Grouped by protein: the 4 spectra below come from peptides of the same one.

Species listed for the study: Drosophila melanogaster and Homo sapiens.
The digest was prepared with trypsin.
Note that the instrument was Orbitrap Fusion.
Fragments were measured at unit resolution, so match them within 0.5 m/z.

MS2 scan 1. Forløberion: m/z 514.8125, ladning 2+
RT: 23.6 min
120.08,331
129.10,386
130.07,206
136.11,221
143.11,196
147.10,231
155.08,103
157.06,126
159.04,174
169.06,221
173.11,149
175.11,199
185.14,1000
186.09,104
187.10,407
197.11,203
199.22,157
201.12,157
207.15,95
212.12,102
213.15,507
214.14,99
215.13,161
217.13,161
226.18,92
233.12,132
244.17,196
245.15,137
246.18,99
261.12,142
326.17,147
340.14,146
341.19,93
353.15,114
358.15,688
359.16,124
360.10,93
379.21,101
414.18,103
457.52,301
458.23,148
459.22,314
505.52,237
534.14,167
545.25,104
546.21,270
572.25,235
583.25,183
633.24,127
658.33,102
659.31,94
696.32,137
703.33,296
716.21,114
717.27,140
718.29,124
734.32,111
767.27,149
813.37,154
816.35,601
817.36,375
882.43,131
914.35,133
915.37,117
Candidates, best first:
#1 LVLMLTPNK 0.99
Interpreted peaks:
* 129.10 = y1-H2O
* 147.10 = y1
* 185.14 = a2
* 213.15 = b2
* 261.12 = y2
* 326.17 = b3
* 340.14 = y3-H2O
* 358.15 = y3
* 359.16 = y3 isotope
* 458.23 = y8^2+
* 459.22 = y4
* 572.25 = y5
* 703.33 = y6
* 816.35 = y7
* 817.36 = y7 isotope
* 882.43 = b8

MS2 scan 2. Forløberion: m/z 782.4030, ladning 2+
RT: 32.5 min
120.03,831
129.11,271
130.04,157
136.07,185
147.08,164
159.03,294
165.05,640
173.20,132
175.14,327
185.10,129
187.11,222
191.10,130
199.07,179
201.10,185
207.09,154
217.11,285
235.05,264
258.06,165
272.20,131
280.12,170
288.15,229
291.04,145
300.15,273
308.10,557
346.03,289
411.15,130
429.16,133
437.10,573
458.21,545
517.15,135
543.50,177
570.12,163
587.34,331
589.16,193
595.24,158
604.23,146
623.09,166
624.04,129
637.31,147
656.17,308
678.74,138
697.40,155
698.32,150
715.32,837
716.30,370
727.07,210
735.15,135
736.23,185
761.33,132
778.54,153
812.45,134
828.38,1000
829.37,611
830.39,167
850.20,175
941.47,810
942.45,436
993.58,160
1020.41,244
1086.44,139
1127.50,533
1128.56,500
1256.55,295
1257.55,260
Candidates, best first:
#1 FC[Carbamidomethyl]EWLLQEGLLR 0.99
Interpreted peaks:
* 159.03 = immonium W
* 175.14 = y1
* 280.12 = a2
* 288.15 = y2
* 308.10 = b2
* 437.10 = b3
* 458.21 = y4
* 587.34 = y5
* 595.24 = a4
* 623.09 = b4
* 697.40 = y6-H2O
* 715.32 = y6
* 716.30 = y6 isotope
* 736.23 = b5
* 828.38 = y7
* 829.37 = y7 isotope
* 941.47 = y8
* 942.45 = y8 isotope
* 1127.50 = y9
* 1256.55 = y10
* 1257.55 = y10 isotope

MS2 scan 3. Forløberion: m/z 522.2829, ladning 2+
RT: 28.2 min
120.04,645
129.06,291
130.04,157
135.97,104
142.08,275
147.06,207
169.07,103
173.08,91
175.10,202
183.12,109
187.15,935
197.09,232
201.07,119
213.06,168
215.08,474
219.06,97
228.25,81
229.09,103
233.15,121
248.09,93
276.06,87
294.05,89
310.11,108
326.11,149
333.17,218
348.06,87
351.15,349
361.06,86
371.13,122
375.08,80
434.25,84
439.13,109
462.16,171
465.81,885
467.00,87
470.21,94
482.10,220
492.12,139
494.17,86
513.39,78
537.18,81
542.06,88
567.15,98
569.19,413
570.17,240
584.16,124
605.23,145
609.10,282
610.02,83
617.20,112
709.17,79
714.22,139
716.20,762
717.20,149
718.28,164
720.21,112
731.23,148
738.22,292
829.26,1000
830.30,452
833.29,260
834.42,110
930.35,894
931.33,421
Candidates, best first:
#1 ITLFSMGFK 0.99
Interpreted peaks:
* 120.04 = immonium F
* 129.06 = y1-H2O
* 147.06 = y1
* 187.15 = a2
* 197.09 = b2-H2O
* 215.08 = b2
* 294.05 = y2
* 310.11 = b3-H2O
* 333.17 = y3-H2O
* 351.15 = y3
* 465.81 = y8^2+
* 482.10 = y4
* 513.39 = parent-H2O^2+
* 569.19 = y5
* 716.20 = y6
* 717.20 = y6 isotope
* 829.26 = y7
* 830.30 = y7 isotope
* 930.35 = y8
* 931.33 = y8 isotope

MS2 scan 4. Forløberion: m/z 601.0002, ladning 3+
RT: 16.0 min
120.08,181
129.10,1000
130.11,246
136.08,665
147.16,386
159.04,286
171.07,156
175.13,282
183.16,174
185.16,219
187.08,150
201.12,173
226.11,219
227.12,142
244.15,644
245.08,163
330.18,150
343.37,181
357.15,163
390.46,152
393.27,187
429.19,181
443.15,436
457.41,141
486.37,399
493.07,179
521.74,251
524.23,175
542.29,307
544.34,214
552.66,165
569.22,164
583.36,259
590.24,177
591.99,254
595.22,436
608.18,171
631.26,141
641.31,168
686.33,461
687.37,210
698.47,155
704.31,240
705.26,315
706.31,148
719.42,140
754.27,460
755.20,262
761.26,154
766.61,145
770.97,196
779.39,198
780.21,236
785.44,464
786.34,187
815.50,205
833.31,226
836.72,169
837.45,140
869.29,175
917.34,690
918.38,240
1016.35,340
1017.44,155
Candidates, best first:
#1 KPINDADYVVSNKIPK 0.99
Interpreted peaks:
* 129.10 = y1-H2O
* 136.08 = immonium Y
* 147.16 = y1
* 226.11 = b2
* 244.15 = y2
* 357.15 = y3
* 393.27 = y7^2+
* 443.15 = y8^2+
* 524.23 = y9^2+
* 595.22 = parent-H2O^3+
* 686.33 = y6
* 687.37 = y6 isotope
* 754.27 = b7
* 755.20 = b7 isotope
* 779.39 = b14^2+ or y14-H2O^2+
* 785.44 = y7
* 786.34 = y7 isotope
* 917.34 = b8
* 918.38 = b8 isotope
* 1016.35 = b9
* 1017.44 = b9 isotope

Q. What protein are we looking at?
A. Relative of woc, isoform C (row, A0A0B4KER0, Drosophila melanogaster).

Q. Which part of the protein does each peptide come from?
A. LVLMLTPNK (259-267), FCEWLLQEGLLR (268-279), ITLFSMGFK (474-482), KPINDADYVVSNKIPK (601-616).

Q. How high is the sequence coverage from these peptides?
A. Coverage 4% (46/1301 residues).